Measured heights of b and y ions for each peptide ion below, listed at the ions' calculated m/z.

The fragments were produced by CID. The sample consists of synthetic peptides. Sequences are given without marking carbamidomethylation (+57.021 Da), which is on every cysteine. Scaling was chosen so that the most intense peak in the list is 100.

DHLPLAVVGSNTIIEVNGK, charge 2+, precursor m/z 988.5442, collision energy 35
318.177 6 y3
366.177 37 b3
417.246 6 y4
463.230 1 b4
494.277 2 y9(2+)
495.274 1 b10(2+)
537.793 1 y10(2+)
546.288 15 y5
552.296 1 b11(2+)
576.314 6 b5
602.820 2 b12(2+)
647.351 14 b6
659.362 10 b13(2+)
659.372 10 y6
715.904 1 b14(2+)
746.420 37 b7
757.433 1 y15(2+)
772.456 4 y7
805.959 11 y16(2+)
829.959 2 b16(2+)
845.488 42 b8
862.501 25 y17(2+)
873.504 6 y8
886.981 5 b17(2+)
902.509 12 b9
915.491 6 b18(2+)
931.031 18 y18(2+)
989.541 1 b10
1074.579 17 y10
1103.584 2 b11
1131.600 57 y11
1204.632 3 b12
1230.669 48 y12
1317.716 8 b13
1329.737 26 y13
1400.774 18 y14
1430.800 15 b14
1513.858 3 y15
1559.843 8 b15
1610.911 100 y16
1658.911 16 b16
1723.995 6 y17
1772.954 3 b17
1829.976 1 b18

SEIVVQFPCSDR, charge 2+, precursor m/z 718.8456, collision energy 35
217.082 10 b2
290.146 5 y2
330.166 35 b3
377.178 15 y3
391.169 3 y6(2+)
429.234 47 b4
455.198 15 y7(2+)
504.732 24 y8(2+)
528.303 49 b5
537.209 17 y4
554.266 41 y9(2+)
610.808 21 y10(2+)
634.261 100 y5
656.361 54 b6
675.330 69 y11(2+)
781.330 84 y6
803.430 37 b7
900.483 10 b8
909.388 60 y7
1008.457 51 y8
1060.513 3 b9
1107.525 21 y9
1147.545 4 b10
1262.572 26 b11

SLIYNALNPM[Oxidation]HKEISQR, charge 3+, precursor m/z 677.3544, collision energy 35
201.123 3 b2
303.178 1 y2
314.207 6 b3
380.719 1 y6(2+)
390.210 2 y3
449.249 3 y7(2+)
477.271 1 b4
503.294 2 y4
522.766 1 y8(2+)
571.293 16 y9(2+)
591.314 1 b5
628.314 11 y10(2+)
632.336 3 y5
635.816 1 b11(2+)
662.351 3 b6
684.856 7 y11(2+)
720.375 20 y12(2+)
760.431 1 y6
764.385 1 b13(2+)
775.435 1 b7
777.396 47 y13(2+)
820.927 1 b14(2+)
858.928 100 y14(2+)
864.443 2 b15(2+)
889.478 1 b8
897.490 2 y7
915.470 45 y15(2+)
928.472 1 b16(2+)
972.012 1 y16(2+)
986.531 1 b9
1044.526 1 y8
1133.566 1 b10
1141.578 1 y9
1255.621 1 y10
1270.625 1 b11
1398.720 1 b12